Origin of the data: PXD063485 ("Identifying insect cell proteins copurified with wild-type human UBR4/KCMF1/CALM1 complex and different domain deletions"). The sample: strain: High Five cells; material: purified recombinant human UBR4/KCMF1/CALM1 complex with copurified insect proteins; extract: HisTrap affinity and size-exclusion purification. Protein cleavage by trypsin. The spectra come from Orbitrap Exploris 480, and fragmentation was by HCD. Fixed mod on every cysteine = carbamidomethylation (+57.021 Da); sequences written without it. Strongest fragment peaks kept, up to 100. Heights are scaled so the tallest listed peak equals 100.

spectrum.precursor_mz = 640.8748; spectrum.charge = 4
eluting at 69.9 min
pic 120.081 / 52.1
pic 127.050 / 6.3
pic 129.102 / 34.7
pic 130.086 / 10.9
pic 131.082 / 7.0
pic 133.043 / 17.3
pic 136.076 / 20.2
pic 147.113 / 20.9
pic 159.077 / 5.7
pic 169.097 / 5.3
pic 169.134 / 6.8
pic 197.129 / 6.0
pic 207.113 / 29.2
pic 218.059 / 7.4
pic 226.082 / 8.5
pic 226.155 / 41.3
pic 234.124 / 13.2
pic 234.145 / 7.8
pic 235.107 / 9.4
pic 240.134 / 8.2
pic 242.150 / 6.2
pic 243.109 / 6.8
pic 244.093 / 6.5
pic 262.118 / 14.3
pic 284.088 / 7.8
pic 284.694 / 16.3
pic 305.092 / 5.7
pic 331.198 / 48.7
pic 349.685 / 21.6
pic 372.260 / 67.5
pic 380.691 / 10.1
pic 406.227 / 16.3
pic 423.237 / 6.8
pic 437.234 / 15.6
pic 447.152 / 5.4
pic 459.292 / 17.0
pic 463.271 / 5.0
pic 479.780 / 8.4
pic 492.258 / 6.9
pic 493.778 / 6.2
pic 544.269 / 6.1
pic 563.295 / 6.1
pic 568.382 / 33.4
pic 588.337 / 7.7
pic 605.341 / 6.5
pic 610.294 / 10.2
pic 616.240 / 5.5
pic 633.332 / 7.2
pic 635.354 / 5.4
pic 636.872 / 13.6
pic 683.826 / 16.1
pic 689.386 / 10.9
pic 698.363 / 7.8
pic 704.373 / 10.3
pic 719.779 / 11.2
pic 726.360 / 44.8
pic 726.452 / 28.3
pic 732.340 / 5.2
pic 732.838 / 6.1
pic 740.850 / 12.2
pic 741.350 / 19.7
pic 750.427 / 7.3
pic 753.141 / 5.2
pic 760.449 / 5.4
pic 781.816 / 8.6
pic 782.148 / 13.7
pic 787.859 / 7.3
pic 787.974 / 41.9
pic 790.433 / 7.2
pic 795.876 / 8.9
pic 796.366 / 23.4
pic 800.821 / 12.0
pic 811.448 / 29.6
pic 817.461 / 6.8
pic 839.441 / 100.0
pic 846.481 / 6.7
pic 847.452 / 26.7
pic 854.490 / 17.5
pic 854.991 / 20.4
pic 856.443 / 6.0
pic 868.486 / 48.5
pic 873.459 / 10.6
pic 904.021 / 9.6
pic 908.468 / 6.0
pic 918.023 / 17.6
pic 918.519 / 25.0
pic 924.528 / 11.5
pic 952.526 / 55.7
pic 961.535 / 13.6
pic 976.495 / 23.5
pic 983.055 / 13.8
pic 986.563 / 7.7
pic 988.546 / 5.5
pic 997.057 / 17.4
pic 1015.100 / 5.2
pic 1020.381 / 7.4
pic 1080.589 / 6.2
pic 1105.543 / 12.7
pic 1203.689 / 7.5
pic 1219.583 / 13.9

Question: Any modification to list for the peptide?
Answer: No modification to report.

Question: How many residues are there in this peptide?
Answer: It contains 25 residues.

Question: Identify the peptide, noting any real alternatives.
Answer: CGSVTVRLIPAPRGTGIVSAPVPKK
P(correct): 0.99

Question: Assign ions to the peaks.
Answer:
m/z 147.113: y(1) +K
m/z 372.260: y(3) +PK
m/z 568.382: y(5) +PV
m/z 284.694: y(5)^2+
m/z 726.452: y(7) +SA
m/z 787.974: y(16)^2+
m/z 719.779: y(21)^3+
m/z 781.816: y(23)^3+ +SV
m/z 800.821: y(24)^3+ +G
m/z 218.059: b(2) +CG
m/z 305.092: b(3) +S
m/z 380.691: b(7)^2+
m/z 873.459: b(8) +L
m/z 437.234: b(8)^2+
m/z 493.778: b(9)^2+ +I
m/z 868.486: b(17)^2+
m/z 918.023: b(18)^2+ +V
m/z 961.535: b(19)^2+ +S
m/z 997.057: b(20)^2+ +A
m/z 129.102: y(1)-H2O
m/z 130.086: y(1)-NH3
m/z 856.443: b(8)-NH3
m/z 952.526: b(19)-H2O^2+
m/z 988.546: b(20)-NH3^2+
m/z 133.043: a(1)
m/z 782.148: y(23)^3+ 13C
m/z 918.519: b(18)^2+ 13C

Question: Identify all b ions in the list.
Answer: b2, b3, b7, b8, b9, b17, b18, b19 and b20.